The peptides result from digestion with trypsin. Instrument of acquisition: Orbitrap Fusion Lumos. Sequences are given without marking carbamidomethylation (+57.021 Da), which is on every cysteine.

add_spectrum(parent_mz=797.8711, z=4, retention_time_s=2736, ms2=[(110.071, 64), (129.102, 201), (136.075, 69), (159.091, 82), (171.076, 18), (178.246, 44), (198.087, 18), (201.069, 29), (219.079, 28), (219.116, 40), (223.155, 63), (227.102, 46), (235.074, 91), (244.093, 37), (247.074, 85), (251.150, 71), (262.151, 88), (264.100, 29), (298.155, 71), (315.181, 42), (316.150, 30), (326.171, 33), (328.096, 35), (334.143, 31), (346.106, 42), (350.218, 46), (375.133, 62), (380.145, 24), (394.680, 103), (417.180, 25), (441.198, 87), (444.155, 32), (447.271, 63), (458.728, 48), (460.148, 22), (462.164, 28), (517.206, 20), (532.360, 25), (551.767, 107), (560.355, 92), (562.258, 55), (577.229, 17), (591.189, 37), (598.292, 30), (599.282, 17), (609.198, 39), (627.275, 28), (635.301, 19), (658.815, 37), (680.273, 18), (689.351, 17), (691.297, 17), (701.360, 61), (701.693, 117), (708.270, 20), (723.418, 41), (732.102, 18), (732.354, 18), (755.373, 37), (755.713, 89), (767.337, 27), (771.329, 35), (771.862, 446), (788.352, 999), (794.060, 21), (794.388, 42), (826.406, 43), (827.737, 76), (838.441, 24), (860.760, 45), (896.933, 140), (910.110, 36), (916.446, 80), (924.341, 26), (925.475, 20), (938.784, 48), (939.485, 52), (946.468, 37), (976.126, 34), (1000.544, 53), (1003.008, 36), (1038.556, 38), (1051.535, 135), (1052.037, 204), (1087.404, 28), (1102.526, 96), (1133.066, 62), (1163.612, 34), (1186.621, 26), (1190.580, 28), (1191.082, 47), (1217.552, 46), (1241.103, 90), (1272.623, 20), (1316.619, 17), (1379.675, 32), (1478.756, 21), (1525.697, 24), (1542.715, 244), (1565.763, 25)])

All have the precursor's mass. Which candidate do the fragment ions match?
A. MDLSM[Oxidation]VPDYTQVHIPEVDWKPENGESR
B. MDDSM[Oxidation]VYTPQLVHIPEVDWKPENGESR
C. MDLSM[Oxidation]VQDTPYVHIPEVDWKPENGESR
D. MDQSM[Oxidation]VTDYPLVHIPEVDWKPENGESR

It's D: MDQSM[Oxidation]VTDYPLVHIPEVDWKPENGESR. Count the b and y ions that match: 19 for A, 20 for B, 19 for C and 36 for D.

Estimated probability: 0.99
Fragment matches:
m/z 262.151: y2
m/z 562.258: y5
m/z 691.297: y6
m/z 788.352: y7
m/z 394.680: y7²⁺
m/z 916.446: y8
m/z 458.728: y8²⁺
m/z 1102.526: y9
m/z 551.767: y9²⁺
m/z 1217.552: y10
m/z 1316.619: y11
m/z 658.815: y11²⁺
m/z 1542.715: y13
m/z 771.862: y13²⁺
m/z 896.933: y15²⁺
m/z 598.292: y15³⁺
m/z 946.468: y16²⁺
m/z 1003.008: y17²⁺
m/z 1051.535: y18²⁺
m/z 701.360: y18³⁺
m/z 1133.066: y19²⁺
m/z 755.713: y19³⁺
m/z 1190.580: y20²⁺
m/z 794.060: y20³⁺
m/z 1241.103: y21²⁺
m/z 827.737: y21³⁺
m/z 860.760: y22³⁺
m/z 938.784: y24³⁺
m/z 247.074: b2
m/z 375.133: b3
m/z 462.164: b4
m/z 609.198: b5
m/z 708.270: b6
m/z 924.341: b8
m/z 1087.404: b9
m/z 767.337: b13²⁺
m/z 771.329: y7-NH3
m/z 1525.697: y13-NH3
m/z 444.155: b4-H2O
m/z 591.189: b5-H2O
m/z 219.079: a2
m/z 680.273: a6
m/z 223.155: internal HI-CO
m/z 227.102: internal PE
m/z 235.074: internal SM[Oxidation]
m/z 244.093: internal DQ
m/z 251.150: internal HI
m/z 315.181: internal WK
m/z 316.150: internal VTD
m/z 326.171: internal PEV
m/z 334.143: internal SM[Oxidation]V
m/z 350.218: internal LVH
m/z 380.145: internal TDY
m/z 441.198: internal PEVD
m/z 447.271: internal PLVH
m/z 560.355: internal PLVHI
m/z 627.275: internal PEVDW
m/z 755.373: internal PEVDWK
m/z 110.071: imm(H)
m/z 136.075: imm(Y)
m/z 159.091: imm(W)
m/z 701.693: y18³⁺ 13C
m/z 794.388: y20³⁺ 13C
m/z 1052.037: y18²⁺ 13C
m/z 1191.082: y20²⁺ 13C